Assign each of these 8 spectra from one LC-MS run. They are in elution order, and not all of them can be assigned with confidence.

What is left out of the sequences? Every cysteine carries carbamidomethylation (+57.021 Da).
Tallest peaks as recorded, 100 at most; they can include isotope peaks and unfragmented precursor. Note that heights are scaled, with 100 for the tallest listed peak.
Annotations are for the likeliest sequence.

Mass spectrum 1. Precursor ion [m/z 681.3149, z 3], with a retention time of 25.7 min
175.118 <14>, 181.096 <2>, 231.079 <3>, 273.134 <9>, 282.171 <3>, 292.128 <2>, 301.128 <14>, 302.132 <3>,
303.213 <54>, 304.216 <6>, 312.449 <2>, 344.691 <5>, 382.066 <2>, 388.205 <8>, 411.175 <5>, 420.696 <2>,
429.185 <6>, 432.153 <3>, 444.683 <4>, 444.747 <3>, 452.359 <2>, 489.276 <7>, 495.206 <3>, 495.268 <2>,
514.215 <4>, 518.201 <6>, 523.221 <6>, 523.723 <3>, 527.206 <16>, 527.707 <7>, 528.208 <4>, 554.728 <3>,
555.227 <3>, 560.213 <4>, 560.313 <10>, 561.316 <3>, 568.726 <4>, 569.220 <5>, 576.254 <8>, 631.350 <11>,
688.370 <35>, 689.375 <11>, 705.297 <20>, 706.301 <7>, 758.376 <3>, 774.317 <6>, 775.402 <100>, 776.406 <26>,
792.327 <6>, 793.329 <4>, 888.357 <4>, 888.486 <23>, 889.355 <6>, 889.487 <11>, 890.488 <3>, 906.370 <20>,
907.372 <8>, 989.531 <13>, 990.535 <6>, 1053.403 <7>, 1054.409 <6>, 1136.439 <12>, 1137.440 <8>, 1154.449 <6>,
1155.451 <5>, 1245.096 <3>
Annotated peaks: y1 = 175.12, a2 = 273.13, b2 = 301.13, b2 isotope = 302.13, y2 = 303.21, y2 isotope = 304.22, y7++ = 344.69, y8++ = 388.21, b3-H2O = 411.18, b3 = 429.19, b7-H2O++ = 444.68, y9++ = 444.75, y4 = 489.28, y10++ = 495.27, b8-H2O++ = 518.20, b8++ = 527.21, b8++ isotope = 527.71, b8++ 2nd isotope = 528.21, y5 = 560.31, y5 isotope = 561.32, b9-H2O++ = 568.73, b9-NH3++ = 569.22, b4 = 576.25, y6 = 631.35, y7 = 688.37, y7 isotope = 689.38, b5 = 705.30, b5 isotope = 706.30, y8-NH3 = 758.38, b6-H2O = 774.32, y8 = 775.40, y8 isotope = 776.41, b6 = 792.33, b6 isotope = 793.33, b7-H2O = 888.36, y9 = 888.49, y9 isotope = 889.49, y9 2nd isotope = 890.49, b7 = 906.37, b7 isotope = 907.37, y10 = 989.53, y10 isotope = 990.54, b8 = 1053.40, b8 isotope = 1054.41, b9-H2O = 1136.44, b9-H2O isotope = 1137.44, b9 = 1154.45, b9 isotope = 1155.45
Peptide: H[Oxidation]FQFESNM[Oxidation]TLSGAAADKR
Certainty: 75%
Close rivals: none of these [25%]
Neutral mass: 2040.923 Da

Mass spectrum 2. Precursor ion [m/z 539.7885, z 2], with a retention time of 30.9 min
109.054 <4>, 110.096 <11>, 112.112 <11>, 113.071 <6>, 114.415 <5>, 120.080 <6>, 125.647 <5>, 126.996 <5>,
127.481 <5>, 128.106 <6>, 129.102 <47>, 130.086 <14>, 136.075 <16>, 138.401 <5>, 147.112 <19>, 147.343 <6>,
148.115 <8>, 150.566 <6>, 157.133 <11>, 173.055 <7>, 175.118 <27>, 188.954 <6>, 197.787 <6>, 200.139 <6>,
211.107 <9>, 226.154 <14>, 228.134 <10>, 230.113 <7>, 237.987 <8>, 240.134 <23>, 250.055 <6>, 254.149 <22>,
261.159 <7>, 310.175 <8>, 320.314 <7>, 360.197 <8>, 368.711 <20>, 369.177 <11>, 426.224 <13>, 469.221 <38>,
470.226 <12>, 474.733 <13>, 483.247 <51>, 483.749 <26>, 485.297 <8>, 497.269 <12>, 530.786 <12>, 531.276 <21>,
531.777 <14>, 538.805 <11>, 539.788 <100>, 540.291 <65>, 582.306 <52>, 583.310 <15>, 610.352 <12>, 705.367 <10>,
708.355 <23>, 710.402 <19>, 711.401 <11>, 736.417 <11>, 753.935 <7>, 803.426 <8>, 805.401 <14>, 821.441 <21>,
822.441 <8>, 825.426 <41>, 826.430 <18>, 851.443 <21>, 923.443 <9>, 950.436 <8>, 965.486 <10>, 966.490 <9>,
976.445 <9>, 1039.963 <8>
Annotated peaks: -
Peptide: no peptide assigned
Neutral mass: 1077.562 Da

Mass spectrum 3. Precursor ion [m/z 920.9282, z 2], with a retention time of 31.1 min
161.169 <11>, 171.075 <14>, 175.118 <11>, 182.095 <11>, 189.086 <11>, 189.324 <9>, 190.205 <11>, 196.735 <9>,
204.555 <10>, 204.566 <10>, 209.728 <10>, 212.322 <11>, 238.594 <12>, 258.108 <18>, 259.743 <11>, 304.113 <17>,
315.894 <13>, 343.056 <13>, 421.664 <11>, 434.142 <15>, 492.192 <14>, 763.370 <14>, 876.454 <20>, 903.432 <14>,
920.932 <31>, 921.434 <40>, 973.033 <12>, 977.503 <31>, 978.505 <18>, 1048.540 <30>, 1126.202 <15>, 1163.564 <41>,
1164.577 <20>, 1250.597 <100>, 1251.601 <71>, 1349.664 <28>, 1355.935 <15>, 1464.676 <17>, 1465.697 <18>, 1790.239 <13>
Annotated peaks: b2-H2O = 171.08, y1 = 175.12, b2 = 189.09, b3-H2O = 258.11, int. STD = 304.11, b5 = 492.19, y5 = 763.37, y6 = 876.45, p++ = 920.93, p++ isotope = 921.43, y7 = 977.50, y7 isotope = 978.51, y8 = 1048.54, y9 = 1163.56, y9 isotope = 1164.58, y10 = 1250.60, y10 isotope = 1251.60, y11 = 1349.66
Peptide: TSSTDVSDATIKEW[Oxidation]ER
Certainty: 60%
Close rivals: none of these [40%]
Neutral mass: 1839.842 Da

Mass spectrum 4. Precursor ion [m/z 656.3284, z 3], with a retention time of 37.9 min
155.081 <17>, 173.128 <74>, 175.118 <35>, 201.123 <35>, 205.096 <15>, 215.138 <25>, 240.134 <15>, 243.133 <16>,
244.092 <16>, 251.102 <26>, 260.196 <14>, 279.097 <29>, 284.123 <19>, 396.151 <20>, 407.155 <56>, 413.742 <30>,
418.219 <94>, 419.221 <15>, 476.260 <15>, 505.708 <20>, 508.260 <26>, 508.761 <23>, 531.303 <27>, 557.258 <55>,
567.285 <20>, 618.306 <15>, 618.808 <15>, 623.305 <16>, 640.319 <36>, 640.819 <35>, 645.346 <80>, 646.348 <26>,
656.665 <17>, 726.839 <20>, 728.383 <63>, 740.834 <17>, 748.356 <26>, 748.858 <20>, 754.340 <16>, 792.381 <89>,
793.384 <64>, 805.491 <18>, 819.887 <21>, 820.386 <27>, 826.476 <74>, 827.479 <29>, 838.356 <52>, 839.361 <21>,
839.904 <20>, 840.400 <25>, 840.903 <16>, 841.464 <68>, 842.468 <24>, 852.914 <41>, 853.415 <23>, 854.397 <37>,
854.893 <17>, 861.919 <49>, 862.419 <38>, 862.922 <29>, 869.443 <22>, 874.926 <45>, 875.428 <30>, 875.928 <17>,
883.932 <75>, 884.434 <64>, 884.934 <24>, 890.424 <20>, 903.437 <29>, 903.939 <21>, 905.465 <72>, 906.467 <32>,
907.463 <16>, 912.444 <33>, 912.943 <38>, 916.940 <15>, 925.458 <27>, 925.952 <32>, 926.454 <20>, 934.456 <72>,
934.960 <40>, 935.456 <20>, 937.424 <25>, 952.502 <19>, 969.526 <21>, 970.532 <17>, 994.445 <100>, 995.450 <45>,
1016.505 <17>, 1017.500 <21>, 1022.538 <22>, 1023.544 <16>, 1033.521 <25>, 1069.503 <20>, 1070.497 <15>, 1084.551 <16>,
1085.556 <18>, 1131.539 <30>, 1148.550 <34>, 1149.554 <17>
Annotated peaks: -
Peptide: no reliable match
Neutral mass: 1965.963 Da

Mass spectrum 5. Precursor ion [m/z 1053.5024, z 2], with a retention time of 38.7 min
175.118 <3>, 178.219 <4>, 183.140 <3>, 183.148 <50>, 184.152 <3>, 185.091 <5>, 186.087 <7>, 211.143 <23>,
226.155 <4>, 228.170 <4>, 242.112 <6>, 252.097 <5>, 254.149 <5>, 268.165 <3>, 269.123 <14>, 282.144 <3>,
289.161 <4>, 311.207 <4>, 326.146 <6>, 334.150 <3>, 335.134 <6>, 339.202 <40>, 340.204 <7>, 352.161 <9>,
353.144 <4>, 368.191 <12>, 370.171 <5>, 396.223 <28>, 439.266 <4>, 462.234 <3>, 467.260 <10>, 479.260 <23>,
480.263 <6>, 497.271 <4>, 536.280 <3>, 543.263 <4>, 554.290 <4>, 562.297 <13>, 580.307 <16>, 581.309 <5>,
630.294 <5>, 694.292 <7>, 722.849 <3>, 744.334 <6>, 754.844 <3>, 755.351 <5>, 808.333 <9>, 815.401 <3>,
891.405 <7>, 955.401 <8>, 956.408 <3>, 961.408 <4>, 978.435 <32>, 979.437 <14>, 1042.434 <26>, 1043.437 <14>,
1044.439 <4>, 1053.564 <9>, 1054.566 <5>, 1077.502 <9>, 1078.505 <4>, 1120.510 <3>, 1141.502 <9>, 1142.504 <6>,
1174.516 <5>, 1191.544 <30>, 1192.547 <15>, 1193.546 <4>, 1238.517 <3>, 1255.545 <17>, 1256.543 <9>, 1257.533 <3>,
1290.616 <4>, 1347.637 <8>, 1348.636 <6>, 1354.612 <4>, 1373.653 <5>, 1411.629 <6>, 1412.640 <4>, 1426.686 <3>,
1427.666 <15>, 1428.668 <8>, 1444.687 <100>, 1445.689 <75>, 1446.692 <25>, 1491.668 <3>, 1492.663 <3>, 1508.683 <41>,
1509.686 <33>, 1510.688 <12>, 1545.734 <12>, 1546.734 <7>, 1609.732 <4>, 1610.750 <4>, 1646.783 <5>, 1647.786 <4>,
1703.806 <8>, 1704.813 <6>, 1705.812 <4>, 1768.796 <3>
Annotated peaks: y1 = 175.12, a2 = 183.15, a2 isotope = 184.15, int. QG = 186.09, b2 = 211.14, int. PGV = 254.15, y2 = 289.16, a3 = 311.21, b3 = 339.20, b3 isotope = 340.20, int. PGVN = 368.19, b4 = 396.22, int. PGVNV = 467.26, b5-H2O = 479.26, b5-H2O isotope = 480.26, b5 = 497.27, y5-CH4SO = 543.26, int. PGVNVS = 554.29, b6-H2O = 580.31, b6-H2O isotope = 581.31, y6-CH4SO = 630.29, y6 = 694.29, y14-CH4SO++ = 722.85, y7-CH4SO = 744.33, y14++ = 754.84, y14++ isotope = 755.35, y7 = 808.33, y8-CH4SO = 891.41, y8 = 955.40, y8 isotope = 956.41, y9-CH4SO = 978.44, y9-CH4SO isotope = 979.44, y9 = 1042.43, y9 isotope = 1043.44, y9 2nd isotope = 1044.44, y10-CH4SO = 1077.50, y10-CH4SO isotope = 1078.51, y10 = 1141.50, y10 isotope = 1142.50, y11-CH4SO = 1191.54, y11-CH4SO isotope = 1192.55, y11-CH4SO 2nd isotope = 1193.55, y11-NH3 = 1238.52, y11 = 1255.55, y11 isotope = 1256.54, y12-CH4SO = 1290.62, y13-CH4SO = 1347.64, y13-CH4SO isotope = 1348.64, y12 = 1354.61, y13 = 1411.63, y13 isotope = 1412.64, y14-CH4SO = 1444.69, y14-CH4SO isotope = 1445.69, y14-CH4SO 2nd isotope = 1446.69, y14-NH3 = 1491.67, y14-NH3 isotope = 1492.66, y14 = 1508.68, y14 isotope = 1509.69, y14 2nd isotope = 1510.69, y15-CH4SO = 1545.73, y15-CH4SO isotope = 1546.73, y15 = 1609.73, y16-CH4SO = 1646.78, y16-CH4SO isotope = 1647.79, y17-CH4SO = 1703.81, y17-CH4SO isotope = 1704.81, y17-CH4SO 2nd isotope = 1705.81
Peptide: [Delta:H(2)C(2)]-ALQGTTPGVNVSFNSGNM[Oxidation]NR
Certainty: 90%
Theoretical neutral mass: 2104.9960 Da | Bonds covered: 15 of 19 | Neutral mass: 2104.990 Da

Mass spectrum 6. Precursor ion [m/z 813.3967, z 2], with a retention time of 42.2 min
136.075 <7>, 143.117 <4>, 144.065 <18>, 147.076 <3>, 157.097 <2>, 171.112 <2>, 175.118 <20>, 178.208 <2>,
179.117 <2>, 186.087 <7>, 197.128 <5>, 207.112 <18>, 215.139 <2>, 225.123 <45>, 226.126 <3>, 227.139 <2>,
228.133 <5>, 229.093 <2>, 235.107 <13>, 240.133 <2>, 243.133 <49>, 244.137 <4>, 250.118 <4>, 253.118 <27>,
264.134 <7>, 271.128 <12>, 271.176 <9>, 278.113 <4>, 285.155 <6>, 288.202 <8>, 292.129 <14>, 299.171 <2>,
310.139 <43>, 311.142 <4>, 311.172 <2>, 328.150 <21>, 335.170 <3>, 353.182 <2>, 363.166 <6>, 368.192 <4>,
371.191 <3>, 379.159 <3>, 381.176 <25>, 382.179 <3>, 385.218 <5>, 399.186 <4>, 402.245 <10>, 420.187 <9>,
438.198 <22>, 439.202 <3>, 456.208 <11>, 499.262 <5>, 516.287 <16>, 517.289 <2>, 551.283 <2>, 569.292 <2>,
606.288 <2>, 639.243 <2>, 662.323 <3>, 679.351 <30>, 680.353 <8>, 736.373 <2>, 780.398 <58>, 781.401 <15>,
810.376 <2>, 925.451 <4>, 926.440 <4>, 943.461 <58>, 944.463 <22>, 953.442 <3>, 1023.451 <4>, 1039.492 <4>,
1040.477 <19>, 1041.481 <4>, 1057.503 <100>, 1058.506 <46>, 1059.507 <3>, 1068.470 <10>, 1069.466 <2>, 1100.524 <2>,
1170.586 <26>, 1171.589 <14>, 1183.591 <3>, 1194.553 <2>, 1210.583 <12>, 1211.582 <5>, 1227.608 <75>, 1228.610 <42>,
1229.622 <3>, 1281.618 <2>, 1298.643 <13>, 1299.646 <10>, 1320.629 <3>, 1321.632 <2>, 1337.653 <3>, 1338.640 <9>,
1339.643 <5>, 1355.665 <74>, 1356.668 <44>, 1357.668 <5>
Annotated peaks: immonium Y = 136.08, int. GL-CO = 143.12, a1 = 144.07, int. VG = 157.10, int. GL = 171.11, y1 = 175.12, int. GAG = 186.09, int. LN = 228.13, int. NN = 229.09, a2 = 243.13, a2 isotope = 244.14, int. NY-CO = 250.12, b2-H2O = 253.12, b2 = 271.13, y2-NH3 = 271.18, int. NY = 278.11, int. GLN = 285.16, y2 = 288.20, int. GAGL = 299.17, b3-H2O = 310.14, b3-H2O isotope = 311.14, b3 = 328.15, a4 = 371.19, int. NYT = 379.16, b4-H2O = 381.18, b4-H2O isotope = 382.18, y3-NH3 = 385.22, b4 = 399.19, y3 = 402.25, b5-H2O = 438.20, b5-H2O isotope = 439.20, b5 = 456.21, y4-NH3 = 499.26, y4 = 516.29, y4 isotope = 517.29, b6-H2O = 551.28, b6 = 569.29, y5-NH3 = 662.32, y5 = 679.35, y5 isotope = 680.35, y6 = 780.40, y6 isotope = 781.40, y7-H2O = 925.45, y7-NH3 = 926.44, y7 = 943.46, y7 isotope = 944.46, y8-H2O = 1039.49, y8-NH3 = 1040.48, y8-NH3 isotope = 1041.48, y8 = 1057.50, y8 isotope = 1058.51, y8 2nd isotope = 1059.51, y9 = 1170.59, y9 isotope = 1171.59, y10-NH3 = 1210.58, y10-NH3 isotope = 1211.58, y10 = 1227.61, y10 isotope = 1228.61, y10 2nd isotope = 1229.62, y11-NH3 = 1281.62, y11 = 1298.64, y11 isotope = 1299.65, y12-H2O = 1337.65, y12-NH3 = 1338.64, y12-NH3 isotope = 1339.64, y12 = 1355.67, y12 isotope = 1356.67, y12 2nd isotope = 1357.67
Peptide: [Acetyl]-EVGAGLNYTYNNLR
Certainty: 55%
Close rivals: none of these [45%]
Neutral mass: 1624.779 Da

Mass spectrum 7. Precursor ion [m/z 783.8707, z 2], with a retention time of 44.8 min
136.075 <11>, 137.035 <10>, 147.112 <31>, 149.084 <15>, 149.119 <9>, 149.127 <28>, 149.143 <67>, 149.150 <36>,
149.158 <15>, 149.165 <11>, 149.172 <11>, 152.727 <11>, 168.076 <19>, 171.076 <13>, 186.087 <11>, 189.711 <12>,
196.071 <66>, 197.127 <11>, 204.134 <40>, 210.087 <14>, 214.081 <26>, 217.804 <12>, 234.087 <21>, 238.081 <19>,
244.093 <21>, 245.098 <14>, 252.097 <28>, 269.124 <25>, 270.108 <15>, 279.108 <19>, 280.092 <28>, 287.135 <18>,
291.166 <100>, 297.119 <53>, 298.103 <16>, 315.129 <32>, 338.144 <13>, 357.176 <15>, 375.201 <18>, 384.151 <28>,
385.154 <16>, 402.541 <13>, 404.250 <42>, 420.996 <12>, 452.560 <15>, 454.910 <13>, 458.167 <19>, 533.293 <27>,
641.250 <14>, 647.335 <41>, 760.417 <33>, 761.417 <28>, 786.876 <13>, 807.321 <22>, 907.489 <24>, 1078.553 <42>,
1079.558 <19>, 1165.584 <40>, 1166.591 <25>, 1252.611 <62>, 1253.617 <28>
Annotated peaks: y1 = 147.11, a2 = 186.09, b2-H2O = 196.07, y2 = 204.13, b2 = 214.08, int. NE = 244.09, a3 = 287.14, y3 = 291.17, b3-H2O = 297.12, b3-NH3 = 298.10, b3 = 315.13, int. LNE = 357.18, int. NFL = 375.20, b4-H2O = 384.15, b4-H2O isotope = 385.15, y4 = 404.25, y5 = 533.29, y6 = 647.34, y7 = 760.42, y7 isotope = 761.42, b8 = 807.32, y8 = 907.49, y10 = 1078.55, y10 isotope = 1079.56, y11 = 1165.58, y11 isotope = 1166.59, y12 = 1252.61, y12 isotope = 1253.62
Peptide: [Acetyl]-NGTSSGNFLNELSGK
Certainty: 85%
Close rivals: none of these [15%]
Formula: C65H103N19O26 | Theoretical neutral mass: 1565.7322 Da | Bonds covered: 12 of 14 | Neutral mass: 1565.727 Da

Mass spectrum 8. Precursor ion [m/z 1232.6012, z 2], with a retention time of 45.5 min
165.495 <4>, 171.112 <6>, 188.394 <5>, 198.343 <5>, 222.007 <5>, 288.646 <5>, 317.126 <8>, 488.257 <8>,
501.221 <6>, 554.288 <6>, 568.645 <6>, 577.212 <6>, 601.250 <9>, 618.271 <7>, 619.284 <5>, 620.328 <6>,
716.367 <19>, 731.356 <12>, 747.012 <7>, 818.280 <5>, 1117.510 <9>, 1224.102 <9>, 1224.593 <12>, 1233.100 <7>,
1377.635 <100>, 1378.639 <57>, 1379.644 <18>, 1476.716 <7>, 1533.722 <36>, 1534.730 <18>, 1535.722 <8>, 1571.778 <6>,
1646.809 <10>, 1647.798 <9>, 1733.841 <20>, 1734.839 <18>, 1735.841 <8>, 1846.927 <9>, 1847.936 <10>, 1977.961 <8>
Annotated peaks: b1 = 171.11, int. MNA = 317.13, y4 = 488.26, b5-NH3 = 601.25, b5 = 618.27, y6 = 716.37, b6 = 731.36, y12 = 1377.64, y12 isotope = 1378.64, y12 2nd isotope = 1379.64, y13 = 1476.72, y14 = 1533.72, y14 isotope = 1534.73, y14 2nd isotope = 1535.72, y15 = 1646.81, y16 = 1733.84, y16 isotope = 1734.84, y16 2nd isotope = 1735.84, y17 = 1846.93, y17 isotope = 1847.94, y18 = 1977.96
Peptide: [Acetyl]-KMNAMISLGVPYSAQDVENAQR
Certainty: 90%
Formula: C104H170N30O35S2 | Theoretical neutral mass: 2463.1886 Da | Bonds covered: 10 of 21 | Neutral mass: 2463.188 Da

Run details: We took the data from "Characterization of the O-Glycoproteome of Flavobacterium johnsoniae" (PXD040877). The sample is from Flavobacterium johnsoniae UW101. Sample conditions: strain: UW101; extract: SDS-PAGE gel bands, trypsin digest. The sample was digested using trypsin. The spectra were recorded on Orbitrap Fusion Lumos.